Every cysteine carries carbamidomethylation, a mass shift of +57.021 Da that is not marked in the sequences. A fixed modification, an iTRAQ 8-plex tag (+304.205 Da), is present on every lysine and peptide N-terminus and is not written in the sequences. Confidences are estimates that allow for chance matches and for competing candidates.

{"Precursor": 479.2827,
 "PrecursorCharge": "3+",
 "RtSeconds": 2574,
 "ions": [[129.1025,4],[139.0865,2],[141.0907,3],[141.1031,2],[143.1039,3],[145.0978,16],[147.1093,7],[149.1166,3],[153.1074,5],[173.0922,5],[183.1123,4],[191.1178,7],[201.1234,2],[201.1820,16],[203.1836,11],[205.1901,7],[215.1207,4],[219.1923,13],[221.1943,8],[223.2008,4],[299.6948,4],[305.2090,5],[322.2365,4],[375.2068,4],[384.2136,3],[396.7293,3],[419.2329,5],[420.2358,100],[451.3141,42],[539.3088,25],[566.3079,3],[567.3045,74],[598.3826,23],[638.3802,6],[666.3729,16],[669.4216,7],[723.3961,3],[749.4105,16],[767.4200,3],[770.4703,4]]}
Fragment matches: {"y(1)": 451.3141, "y(2)": 598.3826, "y(2)²⁺": 299.6948, "y(3)": 669.4216, "y(4)": 770.4703, "b(1)": 420.2358, "b(2)": 567.3045, "b(3)": 666.3729, "b(4)": 767.4200, "b(4)-H2O": 749.4105, "a(2)": 539.3088, "a(3)": 638.3802, "int TA-CO": 145.0978, "int TA": 173.0922, "int VT-H2O": 183.1123, "int VT": 201.1234, "tag ion": 305.2090}
Sequence: DFVTAFK
Assignment confidence: confident, 99%
Modified residues: only the fixed ones | Molecular formula: C54[13C]14H106N14[15N]2O17 | Calculated monoisotopic mass: 1434.8332 Da | Mass error: -4.8 ppm | Intensity explained: 74% | Order not fixed by the main ion series: none

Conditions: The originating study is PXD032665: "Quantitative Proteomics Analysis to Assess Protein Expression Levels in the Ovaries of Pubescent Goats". The biological material was derived from Capra hircus. Sample conditions: strain: Anhui white goat; material: ovary; itraq mix: prepubertal and pubertal ovaries. Digest: trypsin. The experiment used Q Exactive HF as its mass spectrometer.